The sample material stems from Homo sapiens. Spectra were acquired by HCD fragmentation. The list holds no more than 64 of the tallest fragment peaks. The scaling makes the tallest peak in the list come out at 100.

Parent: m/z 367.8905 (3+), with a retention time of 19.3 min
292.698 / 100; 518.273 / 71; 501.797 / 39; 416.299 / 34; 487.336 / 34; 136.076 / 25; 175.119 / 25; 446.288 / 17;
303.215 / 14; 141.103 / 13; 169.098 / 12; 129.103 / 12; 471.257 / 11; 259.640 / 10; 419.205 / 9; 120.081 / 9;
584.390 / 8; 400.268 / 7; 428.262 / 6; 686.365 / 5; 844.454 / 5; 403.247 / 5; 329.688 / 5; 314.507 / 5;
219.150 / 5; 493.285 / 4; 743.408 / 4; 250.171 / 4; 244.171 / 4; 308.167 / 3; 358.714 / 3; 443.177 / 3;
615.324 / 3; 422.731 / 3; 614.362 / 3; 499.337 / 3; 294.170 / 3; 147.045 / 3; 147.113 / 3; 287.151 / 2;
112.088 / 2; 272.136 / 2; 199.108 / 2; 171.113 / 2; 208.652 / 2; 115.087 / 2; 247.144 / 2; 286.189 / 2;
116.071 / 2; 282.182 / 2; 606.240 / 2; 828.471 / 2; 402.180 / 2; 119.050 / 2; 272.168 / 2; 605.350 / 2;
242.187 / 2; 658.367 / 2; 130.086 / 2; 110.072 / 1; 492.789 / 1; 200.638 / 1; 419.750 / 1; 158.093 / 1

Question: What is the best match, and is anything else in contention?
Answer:
- VFRDPALKR, 0.99

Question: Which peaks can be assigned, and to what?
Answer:
immonium R-NH3 112.09
immonium F 120.08
int PA-CO 141.10
y1-NH3 158.09
int PA 169.10
y1 175.12
y3 2+ 208.65
a2 219.15
int LK 242.19
y4 2+ 244.17
b2 247.14
b4 2+ 259.64
int RD 272.14
int PAL 282.18
y2-NH3 286.19
y5 2+ 292.70
y2 303.22
b5 2+ 308.17
b3 403.25
y3 416.30
int FRD 419.21
y7-NH3 2+ 419.75
y7 2+ 428.26
y4 487.34
y8-H2O 2+ 492.79
y8-NH3 2+ 493.29
y8 2+ 501.80
b4 518.27
y5 584.39
b5 615.32
a6 658.37
b6 686.37

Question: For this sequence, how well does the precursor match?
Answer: That is an error of +3.8 ppm, since the calculated m/z is 367.8891.